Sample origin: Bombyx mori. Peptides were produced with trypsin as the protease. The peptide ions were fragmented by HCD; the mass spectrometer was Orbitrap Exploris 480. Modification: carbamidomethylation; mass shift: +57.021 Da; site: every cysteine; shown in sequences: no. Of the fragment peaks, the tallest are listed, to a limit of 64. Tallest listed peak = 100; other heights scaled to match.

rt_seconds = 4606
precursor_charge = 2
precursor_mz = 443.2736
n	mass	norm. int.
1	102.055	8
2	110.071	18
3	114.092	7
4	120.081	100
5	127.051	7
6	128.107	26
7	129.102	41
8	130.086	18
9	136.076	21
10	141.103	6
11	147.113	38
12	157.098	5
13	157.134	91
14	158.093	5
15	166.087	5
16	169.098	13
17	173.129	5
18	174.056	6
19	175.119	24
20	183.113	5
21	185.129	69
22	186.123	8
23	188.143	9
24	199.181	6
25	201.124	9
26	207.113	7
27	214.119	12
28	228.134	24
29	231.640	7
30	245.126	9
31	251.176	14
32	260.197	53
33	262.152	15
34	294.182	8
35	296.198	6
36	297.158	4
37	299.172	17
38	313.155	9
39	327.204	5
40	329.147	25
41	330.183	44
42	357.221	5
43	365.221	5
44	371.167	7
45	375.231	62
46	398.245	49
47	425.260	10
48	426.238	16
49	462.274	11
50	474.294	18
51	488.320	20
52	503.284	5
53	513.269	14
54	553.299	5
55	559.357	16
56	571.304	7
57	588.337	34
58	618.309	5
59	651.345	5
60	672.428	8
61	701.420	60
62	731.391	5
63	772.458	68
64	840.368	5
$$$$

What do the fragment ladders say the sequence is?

For the precursor at m/z 443.2736 in charge state 2+, the neutral mass is 884.533 Da.

y ladder, read from the C-terminal end, beginning with water plus a proton (19.018):
y1 147.113: +128.095 = K
y2 260.197: +113.084 = L/I
y4 474.294: +214.097 = perhaps D + V (order unknown)
y5 588.337: +114.043 = N
y6 701.420: +113.083 = L/I
y7 772.458: +71.038 = A
Whole peptide (MH+) minus the last y ion: 113.08 = L/I

The steps fix LALN{214.097}LK, where a mass stands for residues that they leave open. Read L as L or I.

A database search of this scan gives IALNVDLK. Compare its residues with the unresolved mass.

214.097 = VD (calculated 214.095)
Total: 884.533 Da calculated, 884.533 Da from the precursor.

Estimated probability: 0.99
Explained peaks:
| m/z | ion |
|---|---|
| 129.102 | y1-H2O |
| 130.086 | y1-NH3 |
| 147.113 | y1 |
| 157.134 | a2 |
| 185.129 | b2 |
| 186.123 | NV-CO internal |
| 214.119 | NV internal |
| 228.134 | LN internal |
| 260.197 | y2 |
| 299.172 | ALN internal |
| 327.204 | LNV internal |
| 329.147 | NVD internal |
| 474.294 | y4 |
| 571.304 | y5-NH3 |
| 588.337 | y5 |
| 701.420 | y6 |
| 772.458 | y7 |